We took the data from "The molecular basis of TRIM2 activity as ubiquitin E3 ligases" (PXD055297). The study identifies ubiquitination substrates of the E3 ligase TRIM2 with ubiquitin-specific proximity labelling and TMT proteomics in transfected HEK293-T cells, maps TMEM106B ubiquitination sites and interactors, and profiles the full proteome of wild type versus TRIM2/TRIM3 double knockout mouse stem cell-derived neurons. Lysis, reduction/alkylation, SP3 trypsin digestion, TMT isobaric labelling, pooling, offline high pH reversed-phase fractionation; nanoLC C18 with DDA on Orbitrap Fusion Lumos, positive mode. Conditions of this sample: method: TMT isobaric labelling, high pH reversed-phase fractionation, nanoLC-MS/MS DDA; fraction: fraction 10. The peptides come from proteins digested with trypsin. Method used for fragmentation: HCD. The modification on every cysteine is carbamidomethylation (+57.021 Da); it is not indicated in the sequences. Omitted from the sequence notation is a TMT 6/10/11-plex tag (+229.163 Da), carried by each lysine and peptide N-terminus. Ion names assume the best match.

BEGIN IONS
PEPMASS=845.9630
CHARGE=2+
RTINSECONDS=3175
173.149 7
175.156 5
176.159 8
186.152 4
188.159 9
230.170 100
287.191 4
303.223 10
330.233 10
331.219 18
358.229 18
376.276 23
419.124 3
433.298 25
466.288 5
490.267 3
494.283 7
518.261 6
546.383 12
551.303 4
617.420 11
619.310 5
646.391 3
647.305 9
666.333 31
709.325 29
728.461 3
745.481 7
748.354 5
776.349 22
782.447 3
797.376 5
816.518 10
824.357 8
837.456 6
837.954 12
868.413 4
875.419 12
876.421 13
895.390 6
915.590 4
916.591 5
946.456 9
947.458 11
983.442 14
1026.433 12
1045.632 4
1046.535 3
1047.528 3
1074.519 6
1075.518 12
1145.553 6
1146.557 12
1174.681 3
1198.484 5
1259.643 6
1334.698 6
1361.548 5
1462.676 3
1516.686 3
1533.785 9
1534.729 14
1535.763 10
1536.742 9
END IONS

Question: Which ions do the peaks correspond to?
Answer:
mz,ion
376.276,y1
433.298,y2
546.383,y3
617.420,y4
745.481,y5
816.518,y6
915.590,y7
358.229,b1
518.261,b2
647.305,b3
776.349,b4
875.419,b5
946.456,b6
1074.519,b7
1145.553,b8
728.461,y5-17
330.233,a1
490.267,a2
619.310,a3
748.354,a4
837.456,precursor-17(2+)
419.124,internal-CEE
230.170,cleaved tag
876.421,b5 M+1

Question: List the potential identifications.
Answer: QCEEVAQALGK 99%

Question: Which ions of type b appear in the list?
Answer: b1, b2, b3, b4, b5, b6, b7 and b8.

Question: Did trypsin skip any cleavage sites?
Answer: No site was missed.